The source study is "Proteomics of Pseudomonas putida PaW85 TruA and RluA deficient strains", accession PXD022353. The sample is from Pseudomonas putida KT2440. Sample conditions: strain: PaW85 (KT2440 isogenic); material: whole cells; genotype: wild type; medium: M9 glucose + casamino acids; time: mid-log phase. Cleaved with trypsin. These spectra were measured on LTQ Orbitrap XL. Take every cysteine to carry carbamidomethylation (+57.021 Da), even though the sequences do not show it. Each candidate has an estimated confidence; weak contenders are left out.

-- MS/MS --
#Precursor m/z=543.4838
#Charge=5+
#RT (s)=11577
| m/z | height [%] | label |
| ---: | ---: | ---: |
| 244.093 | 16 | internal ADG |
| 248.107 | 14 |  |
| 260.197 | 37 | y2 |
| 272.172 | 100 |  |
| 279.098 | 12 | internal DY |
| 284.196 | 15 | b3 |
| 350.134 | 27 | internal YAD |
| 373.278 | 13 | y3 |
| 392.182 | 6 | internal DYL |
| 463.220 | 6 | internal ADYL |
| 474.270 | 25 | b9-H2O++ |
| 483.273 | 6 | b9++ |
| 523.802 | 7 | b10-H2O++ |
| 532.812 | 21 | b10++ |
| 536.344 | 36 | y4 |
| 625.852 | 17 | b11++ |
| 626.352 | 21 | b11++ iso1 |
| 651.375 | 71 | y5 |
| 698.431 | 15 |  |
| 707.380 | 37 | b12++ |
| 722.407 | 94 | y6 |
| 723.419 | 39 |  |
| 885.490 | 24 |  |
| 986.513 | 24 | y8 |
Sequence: LGIVKEHTSVWYADGATYADYLLK
Match probability: 90%
Theoretical neutral mass: 2712.3799 Da | Precursor error: +1.0 ppm | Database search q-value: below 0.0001 | Species: Pseudomonas putida | Neutral mass: 2712.383 Da | Order not shown by the fragments: L1-I3, V4-S9, A13-A16, T17-Y18, L23-K24